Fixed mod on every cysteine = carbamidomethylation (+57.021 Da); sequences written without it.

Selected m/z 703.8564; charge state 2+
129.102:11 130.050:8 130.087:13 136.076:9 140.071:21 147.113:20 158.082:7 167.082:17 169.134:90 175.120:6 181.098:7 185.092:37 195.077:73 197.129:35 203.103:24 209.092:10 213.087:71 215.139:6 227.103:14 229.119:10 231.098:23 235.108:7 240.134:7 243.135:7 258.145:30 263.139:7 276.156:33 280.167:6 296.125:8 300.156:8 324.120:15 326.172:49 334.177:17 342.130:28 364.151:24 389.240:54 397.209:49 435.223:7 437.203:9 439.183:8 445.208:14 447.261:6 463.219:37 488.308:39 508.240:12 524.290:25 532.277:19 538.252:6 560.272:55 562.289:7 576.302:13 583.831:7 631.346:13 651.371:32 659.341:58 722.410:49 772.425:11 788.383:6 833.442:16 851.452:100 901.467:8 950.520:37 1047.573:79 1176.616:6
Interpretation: ETEPVEAYVIQ(deam)K (0.99)
Theoretical neutral mass: 1405.6977 Da; Bonds covered: 10 of 11; Species: Homo sapiens; Measured neutral mass: 1405.698 Da
Fragment ions: 147.113 y(1); 276.156 y(2); 389.240 y(3); 488.308 y(4); 651.371 y(5); 722.410 y(6); 851.452 y(7); 950.520 y(8); 1047.573 y(9); 524.290 y(9)^2; 1176.616 y(10); 231.098 b(2); 129.102 y(1)-H2O; 130.087 y(1)-NH3; 258.145 y(2)-H2O; 833.442 y(7)-H2O; 213.087 b(2)-H2O; 342.130 b(3)-H2O; 439.183 b(4)-H2O; 538.252 b(5)-H2O; 203.103 a(2); 169.134 int PV-CO; 197.129 int PV; 209.092 int EP-H2O; 215.139 int IQ(deam)-CO; 227.103 int EP; 229.119 int VE; 235.108 int AY; 243.135 int IQ(deam); 263.139 int YV; 300.156 int VEA; 326.172 int EPV; 334.177 int AYV; 364.151 int EAY; 397.209 int PVEA; 447.261 int AYVI; 463.219 int VEAY; 560.272 int PVEAY; 659.341 int PVEAYV; 136.076 immonium Y

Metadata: Sample organism: Homo sapiens. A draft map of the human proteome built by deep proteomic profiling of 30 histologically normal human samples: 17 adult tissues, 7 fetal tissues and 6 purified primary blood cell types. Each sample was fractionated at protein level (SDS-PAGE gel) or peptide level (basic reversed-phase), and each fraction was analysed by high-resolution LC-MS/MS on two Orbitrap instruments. Experimental condition: clinical group: histologically normal; time: fetal; material: brain; extract: basic reversed-phase peptide fractionation; method: basic reversed-phase fractionation, LTQ Orbitrap Elite; fraction: 03. Protein digestion was performed with trypsin. Fragmentation = HCD.